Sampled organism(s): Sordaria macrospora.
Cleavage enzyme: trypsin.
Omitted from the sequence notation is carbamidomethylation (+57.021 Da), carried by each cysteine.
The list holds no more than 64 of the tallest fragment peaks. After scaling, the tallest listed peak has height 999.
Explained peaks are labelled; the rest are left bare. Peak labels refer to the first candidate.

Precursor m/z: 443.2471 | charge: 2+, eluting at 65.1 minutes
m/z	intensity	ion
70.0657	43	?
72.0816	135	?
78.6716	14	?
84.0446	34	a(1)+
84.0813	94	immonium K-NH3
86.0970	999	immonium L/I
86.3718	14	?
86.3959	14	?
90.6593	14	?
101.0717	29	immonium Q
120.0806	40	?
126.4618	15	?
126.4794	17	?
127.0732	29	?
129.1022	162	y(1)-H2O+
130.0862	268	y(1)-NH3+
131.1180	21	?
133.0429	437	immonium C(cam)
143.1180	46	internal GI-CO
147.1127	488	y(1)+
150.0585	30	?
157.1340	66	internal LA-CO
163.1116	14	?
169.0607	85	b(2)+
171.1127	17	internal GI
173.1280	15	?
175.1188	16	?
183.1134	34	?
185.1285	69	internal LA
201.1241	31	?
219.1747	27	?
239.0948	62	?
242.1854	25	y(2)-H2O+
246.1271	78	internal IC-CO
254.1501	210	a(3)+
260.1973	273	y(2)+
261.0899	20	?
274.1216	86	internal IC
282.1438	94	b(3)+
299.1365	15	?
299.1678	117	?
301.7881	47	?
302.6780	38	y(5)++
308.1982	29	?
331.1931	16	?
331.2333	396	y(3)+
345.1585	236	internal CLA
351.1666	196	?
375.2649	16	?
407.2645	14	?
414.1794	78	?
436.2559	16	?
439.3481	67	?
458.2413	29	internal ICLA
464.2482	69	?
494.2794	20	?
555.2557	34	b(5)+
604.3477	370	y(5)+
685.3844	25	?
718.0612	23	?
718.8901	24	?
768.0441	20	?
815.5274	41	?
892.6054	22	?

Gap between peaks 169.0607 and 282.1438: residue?
The spacing of 113.0831 matches leucine or isoleucine (L/I), whose residue mass is 113.0841.

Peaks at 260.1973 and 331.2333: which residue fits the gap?
Gap: 71.0360 | Match: alanine (A) | Residue mass: 71.0371

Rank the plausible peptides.
[Gln->pyro-Glu]-QGICLALK
Posterior probability: 0.99